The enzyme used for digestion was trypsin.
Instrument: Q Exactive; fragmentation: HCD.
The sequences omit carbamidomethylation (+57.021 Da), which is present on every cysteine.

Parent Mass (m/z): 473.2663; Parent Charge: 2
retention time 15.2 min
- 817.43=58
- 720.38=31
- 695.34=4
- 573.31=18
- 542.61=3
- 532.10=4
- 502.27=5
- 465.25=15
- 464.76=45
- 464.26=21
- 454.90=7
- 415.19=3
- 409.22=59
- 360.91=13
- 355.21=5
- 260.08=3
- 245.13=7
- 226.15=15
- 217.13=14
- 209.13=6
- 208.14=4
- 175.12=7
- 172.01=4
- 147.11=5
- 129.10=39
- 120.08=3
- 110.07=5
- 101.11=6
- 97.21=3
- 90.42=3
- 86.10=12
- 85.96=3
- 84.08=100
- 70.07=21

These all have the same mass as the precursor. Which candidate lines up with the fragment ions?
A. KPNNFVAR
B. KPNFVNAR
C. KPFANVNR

C.

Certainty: 99%
Matched peaks: 84.08 (K-NH3 immonium) | 409.22 (y7^2) | 817.43 (y7) | 464.76 (parent-NH3^2) | 720.38 (y6) | 70.07 (P immonium) | 464.26 (parent-H2O^2) | 573.31 (y5) | 226.15 (b2) | 217.13 (internal-PF-CO) | 245.13 (internal-PF) | 175.12 (y1) | 101.11 (a1) | 209.13 (b2-NH3) | 355.21 (b3-H2O) | 502.27 (y4) | 208.14 (b2-H2O) | 120.08 (F immonium)